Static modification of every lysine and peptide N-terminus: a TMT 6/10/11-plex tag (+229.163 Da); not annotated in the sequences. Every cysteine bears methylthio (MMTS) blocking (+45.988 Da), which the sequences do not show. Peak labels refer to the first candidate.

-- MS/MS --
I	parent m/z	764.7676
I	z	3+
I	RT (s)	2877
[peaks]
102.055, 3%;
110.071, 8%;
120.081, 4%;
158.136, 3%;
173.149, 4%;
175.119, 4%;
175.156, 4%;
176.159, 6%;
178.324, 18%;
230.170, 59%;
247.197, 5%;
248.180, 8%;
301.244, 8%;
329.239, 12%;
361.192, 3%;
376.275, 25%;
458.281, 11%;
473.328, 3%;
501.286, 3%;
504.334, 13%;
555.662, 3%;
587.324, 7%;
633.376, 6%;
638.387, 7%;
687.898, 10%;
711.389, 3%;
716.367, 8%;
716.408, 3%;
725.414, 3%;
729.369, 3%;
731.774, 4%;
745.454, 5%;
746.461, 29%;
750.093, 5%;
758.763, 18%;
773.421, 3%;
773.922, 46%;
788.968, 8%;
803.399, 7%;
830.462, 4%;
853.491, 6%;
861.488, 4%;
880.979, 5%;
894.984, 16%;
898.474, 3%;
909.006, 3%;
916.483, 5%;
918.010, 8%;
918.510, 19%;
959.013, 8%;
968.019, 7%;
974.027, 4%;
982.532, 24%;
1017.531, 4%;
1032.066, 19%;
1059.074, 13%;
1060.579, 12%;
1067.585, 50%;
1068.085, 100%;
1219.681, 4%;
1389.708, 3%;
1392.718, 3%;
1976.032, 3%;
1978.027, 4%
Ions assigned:
102.055,imm(E)
230.170,whole tag
301.244,a1
329.239,b1
376.275,y1
458.281,b2
504.334,y2
587.324,b3
633.376,y3
638.387,y7^2+
687.898,b8^2+
716.367,b4
716.408,b9^2+
745.454,y9^2+
746.461,y4
758.763,parent-H2O^3+
773.922,b10^2+
788.968,y10^2+
803.399,b5
830.462,b11^2+
853.491,y11^2+
861.488,y5
894.984,b12^2+
898.474,b6-H2O
909.006,y12-H2O^2+
916.483,b6
918.010,y12^2+
918.510,y6
959.013,b13^2+
974.027,y13-NH3^2+
982.532,y13^2+
1017.531,b7
Match: VEEESITKGDLEQK
Reliability: 99%
Also possible: -
Elemental formula: C91[13C]12H173N20[15N]3O34
Calculated mass: 2291.2829 Da
Precursor error: -0.8 ppm
Share of listed intensity explained: 55%
Bond coverage: 13 of 13
Protein: CAP-GLY domain containing linker protein 1 (Clip1, F8WIA1)
Location: 444-457
Organism: Mus musculus

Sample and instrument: Sample species: Mus musculus. Recorded for this sample: strain: C57BL/6J; material: quadriceps muscle; extract: TiO2 phosphopeptide enrichment (acetyl-lysine flow-through); sex: female; mixed groups: young, aged, aged + Corylin, pooled reference. The protease here was trypsin. Acquisition was done on Orbitrap Fusion Lumos.